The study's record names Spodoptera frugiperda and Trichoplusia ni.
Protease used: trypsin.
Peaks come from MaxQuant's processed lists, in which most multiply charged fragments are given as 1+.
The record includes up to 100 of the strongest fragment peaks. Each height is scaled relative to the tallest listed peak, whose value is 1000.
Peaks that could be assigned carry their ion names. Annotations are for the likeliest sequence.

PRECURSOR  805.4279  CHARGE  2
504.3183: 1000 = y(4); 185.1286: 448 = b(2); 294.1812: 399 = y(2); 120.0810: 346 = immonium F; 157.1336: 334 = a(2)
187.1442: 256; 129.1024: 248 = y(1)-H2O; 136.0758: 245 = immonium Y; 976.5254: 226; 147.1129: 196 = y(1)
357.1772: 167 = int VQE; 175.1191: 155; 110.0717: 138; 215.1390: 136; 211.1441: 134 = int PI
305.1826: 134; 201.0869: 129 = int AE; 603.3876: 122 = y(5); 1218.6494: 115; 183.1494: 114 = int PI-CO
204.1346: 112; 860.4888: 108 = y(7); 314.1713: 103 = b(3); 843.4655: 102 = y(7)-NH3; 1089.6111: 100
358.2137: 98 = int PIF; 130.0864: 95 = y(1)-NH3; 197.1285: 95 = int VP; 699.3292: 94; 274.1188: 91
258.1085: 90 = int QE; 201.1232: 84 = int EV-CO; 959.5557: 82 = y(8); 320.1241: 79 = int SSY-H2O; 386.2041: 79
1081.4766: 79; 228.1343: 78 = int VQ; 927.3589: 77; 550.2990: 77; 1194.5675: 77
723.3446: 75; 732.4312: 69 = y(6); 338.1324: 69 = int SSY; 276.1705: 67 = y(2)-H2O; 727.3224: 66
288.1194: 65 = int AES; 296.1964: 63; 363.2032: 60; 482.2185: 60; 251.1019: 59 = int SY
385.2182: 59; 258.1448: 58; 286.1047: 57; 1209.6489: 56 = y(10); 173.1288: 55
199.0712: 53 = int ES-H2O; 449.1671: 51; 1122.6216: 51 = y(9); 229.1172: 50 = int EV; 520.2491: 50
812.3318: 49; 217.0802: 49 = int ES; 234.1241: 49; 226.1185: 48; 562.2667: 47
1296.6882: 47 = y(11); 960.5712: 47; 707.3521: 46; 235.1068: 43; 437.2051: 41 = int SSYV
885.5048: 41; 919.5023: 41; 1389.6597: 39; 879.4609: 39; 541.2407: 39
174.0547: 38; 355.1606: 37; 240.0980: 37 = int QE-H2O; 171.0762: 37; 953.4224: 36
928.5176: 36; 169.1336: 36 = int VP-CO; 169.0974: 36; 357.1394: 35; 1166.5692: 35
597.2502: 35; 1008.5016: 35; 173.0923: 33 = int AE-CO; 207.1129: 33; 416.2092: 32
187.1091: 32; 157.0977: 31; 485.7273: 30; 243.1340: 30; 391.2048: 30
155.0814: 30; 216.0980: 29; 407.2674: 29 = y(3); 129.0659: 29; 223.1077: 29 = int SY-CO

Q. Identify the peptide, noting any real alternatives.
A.
#1 IAESSYVQEVPIFK, 99%

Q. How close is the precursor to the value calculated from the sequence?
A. Since the calculated m/z is 805.4272, the error works out to +0.8 ppm.